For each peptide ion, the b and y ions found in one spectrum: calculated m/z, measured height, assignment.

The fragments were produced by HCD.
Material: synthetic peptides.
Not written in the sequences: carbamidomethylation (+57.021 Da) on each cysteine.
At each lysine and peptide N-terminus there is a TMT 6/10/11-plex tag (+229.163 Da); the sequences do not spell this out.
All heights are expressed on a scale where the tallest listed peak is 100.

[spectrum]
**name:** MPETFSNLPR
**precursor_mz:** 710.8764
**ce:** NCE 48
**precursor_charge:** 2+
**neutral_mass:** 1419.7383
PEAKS
175.119	80 <y1>
272.172	77 <y2>
361.211	100 <b1>
367.203	2 <y6 2+>
385.256	16 <y3>
499.299	6 <y4>
586.331	9 <y5>
587.306	37 <b3>
688.354	33 <b4>
733.399	9 <y6>
834.447	12 <y7>
835.422	12 <b5>
922.454	6 <b6>
963.489	4 <y8>
1036.497	5 <b7>
1060.542	11 <y9>

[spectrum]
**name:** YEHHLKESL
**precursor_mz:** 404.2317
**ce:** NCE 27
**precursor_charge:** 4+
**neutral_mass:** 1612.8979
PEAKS
110.071	27 <imm H>
132.102	34 <y1>
219.134	21 <y2>
330.171	5 <b3 2+>
393.234	8 <b1>
398.701	58 <b4 2+>
422.917	73 <b6 3+>
455.243	17 <b5 2+>
465.931	100 <b7 3+>
478.292	3 <y6 2+>
494.942	62 <b8 3+>
522.276	14 <b2>
546.822	1 <y7 2+>
659.335	34 <b3>
705.434	1 <y4>

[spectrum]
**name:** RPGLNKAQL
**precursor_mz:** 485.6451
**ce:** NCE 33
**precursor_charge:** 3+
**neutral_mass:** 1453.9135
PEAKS
132.102	72 <y1>
193.639	100 <b1 2+>
260.160	60 <y2>
270.676	36 <b3 2+>
327.218	16 <b4 2+>
384.240	68 <b5 2+>
386.271	100 <b1>
535.332	32 <y8 2+>
562.869	28 <b6 2+>
598.387	44 <b7 2+>
662.417	20 <b8 2+>
688.456	24 <y4>
767.473	12 <b5>
802.498	24 <y5>
1069.657	20 <y8>

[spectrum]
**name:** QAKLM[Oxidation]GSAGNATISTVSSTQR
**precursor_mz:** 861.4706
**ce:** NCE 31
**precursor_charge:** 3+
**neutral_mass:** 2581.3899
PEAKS
175.119	22 <y1>
358.229	24 <b1>
393.766	14 <b3 2+>
404.225	5 <y3>
429.266	10 <b2>
450.308	22 <b4 2+>
491.257	11 <y4>
523.825	24 <b5 2+>
552.336	13 <b6 2+>
578.289	30 <y5>
595.852	31 <b7 2+>
631.371	36 <b8 2+>
659.881	18 <b9 2+>
677.358	18 <y6>
716.903	53 <b10 2+>
752.421	60 <b11 2+>
778.405	28 <y7>
802.945	79 <b12 2+>
859.487	44 <b13 2+>
865.437	100 <y8>
903.003	15 <b14 2+>
953.527	12 <b15 2+>
978.521	54 <y9>
1003.061	9 <b16 2+>
1046.577	12 <b17 2+>
1079.569	71 <y10>
1113.092	18 <y20 2+>
1150.606	36 <y11>
1204.646	13 <b20 2+>
1264.649	14 <y12>
1321.671	38 <y13>
1392.708	16 <y14>
1536.761	14 <y16>

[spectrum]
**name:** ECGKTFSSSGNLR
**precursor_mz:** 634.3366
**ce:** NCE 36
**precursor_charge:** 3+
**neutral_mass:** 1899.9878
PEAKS
175.119	66 <y1>
288.203	5 <y2>
359.213	23 <b1>
459.267	5 <y4>
467.265	16 <b4 2+>
517.789	21 <b5 2+>
519.243	10 <b2>
546.299	8 <y5>
591.323	26 <b6 2+>
633.331	11 <y6>
634.839	97 <b7 2+>
663.372	3 <y10 2+>
678.355	18 <b8 2+>
691.883	20 <y11 2+>
720.363	18 <y7>
721.871	15 <b9 2+>
750.382	31 <b10 2+>
771.898	48 <y12 2+>
807.403	100 <b11 2+>
863.945	44 <b12 2+>
867.432	16 <y8>
968.480	18 <y9>

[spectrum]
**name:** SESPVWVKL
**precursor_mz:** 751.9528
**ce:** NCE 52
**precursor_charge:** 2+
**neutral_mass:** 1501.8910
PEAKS
317.202	72 <b1>
446.245	100 <b2>
489.360	26 <y2>
533.277	78 <b3>
588.428	9 <y3>
630.330	20 <b4>
729.398	32 <b5>
774.508	4 <y4>
915.477	3 <b6>

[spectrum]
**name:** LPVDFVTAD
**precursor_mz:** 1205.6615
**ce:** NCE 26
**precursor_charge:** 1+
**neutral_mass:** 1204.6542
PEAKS
306.130	1 <y3>
343.254	62 <b1>
440.307	3 <b2>
539.375	21 <b3>
654.402	100 <b4>
801.471	38 <b5>
863.415	39 <y8>
900.539	70 <b6>
1001.587	29 <b7>
1072.624	33 <b8>

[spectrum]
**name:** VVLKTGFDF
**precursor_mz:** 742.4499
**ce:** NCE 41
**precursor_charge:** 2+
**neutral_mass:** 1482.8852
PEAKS
166.086	11 <y1>
329.239	100 <b1>
428.307	84 <b2>
449.828	10 <b4 2+>
500.352	9 <b5 2+>
528.863	19 <b6 2+>
541.391	43 <b3>
602.397	13 <b7 2+>
659.910	33 <b8 2+>
943.509	24 <y6>
1056.593	23 <y7>
1155.661	17 <y8>

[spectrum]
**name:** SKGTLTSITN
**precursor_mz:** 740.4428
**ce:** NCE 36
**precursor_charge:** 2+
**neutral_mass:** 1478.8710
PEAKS
133.061	7 <y1>
234.108	16 <y2>
317.202	2 <b1>
473.310	15 <b5 2+>
523.834	38 <b6 2+>
567.350	100 <b7 2+>
623.892	29 <b8 2+>
674.416	23 <b9 2+>
832.529	6 <b4>
945.613	7 <b5>
1046.661	9 <b6>
1133.693	14 <b7>
1163.683	1 <y9>
1246.777	4 <b8>

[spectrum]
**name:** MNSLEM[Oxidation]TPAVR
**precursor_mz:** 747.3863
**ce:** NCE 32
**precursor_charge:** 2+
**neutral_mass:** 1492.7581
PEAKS
175.119	100 <y1>
274.187	6 <y2>
345.224	2 <y3>
361.211	44 <b1>
442.277	97 <y4>
475.254	27 <b2>
543.325	20 <y5>
562.286	36 <b3>
675.370	49 <b4>
690.360	11 <y6>
804.412	78 <b5>
819.403	6 <y7>
932.487	4 <y8>
951.448	13 <b6>
1019.519	5 <y9>
1052.495	26 <b7>
1133.562	15 <y10>
1220.585	8 <b9>
1319.654	9 <b10>

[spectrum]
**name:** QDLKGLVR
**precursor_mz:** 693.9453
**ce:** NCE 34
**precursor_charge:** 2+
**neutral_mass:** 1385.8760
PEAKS
175.119	98 <y1>
274.187	8 <y2>
358.229	33 <b1>
387.271	5 <y3>
401.279	8 <y5 2+>
444.293	21 <y4>
457.821	52 <y6 2+>
472.302	7 <b4 2+>
473.256	100 <b2>
500.813	14 <b5 2+>
515.335	11 <y7 2+>
557.355	38 <b6 2+>
586.340	17 <b3>
606.889	22 <b7 2+>
801.551	7 <y5>
914.635	84 <y6>
943.598	12 <b4>
1000.619	20 <b5>
1029.662	29 <y7>
1113.703	16 <b6>

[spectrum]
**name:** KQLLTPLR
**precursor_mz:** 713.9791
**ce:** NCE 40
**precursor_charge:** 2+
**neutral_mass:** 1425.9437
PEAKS
175.119	100 <y1>
288.203	4 <y2>
385.256	34 <y3>
471.331	73 <b4 2+>
486.303	12 <y4>
521.855	50 <b5 2+>
570.381	5 <b6 2+>
587.428	31 <b1>
599.388	11 <y5>
626.923	8 <b7 2+>
712.472	14 <y6>
715.487	35 <b2>
828.571	29 <b3>
840.530	17 <y7>
941.655	37 <b4>
1042.703	26 <b5>
1252.839	29 <b7>

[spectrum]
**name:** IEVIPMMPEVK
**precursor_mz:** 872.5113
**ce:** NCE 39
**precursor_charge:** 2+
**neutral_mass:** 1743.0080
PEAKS
343.254	25 <b1>
376.276	35 <y1>
472.297	98 <b2>
475.344	26 <y2>
571.365	100 <b3>
604.387	2 <y3>
684.449	61 <b4>
701.440	63 <y4>
781.502	3 <b5>
832.480	13 <y5>
912.543	9 <b6>
963.520	3 <y6>
1043.583	5 <b7>
1060.573	41 <y7>
1173.657	4 <y8>
1272.726	1 <y9>
1401.768	1 <y10>

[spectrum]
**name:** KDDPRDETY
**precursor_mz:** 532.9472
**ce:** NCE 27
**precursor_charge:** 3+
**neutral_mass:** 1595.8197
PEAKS
182.081	2 <y1>
351.731	6 <b2 2+>
409.245	100 <b3 2+>
780.352	29 <y6>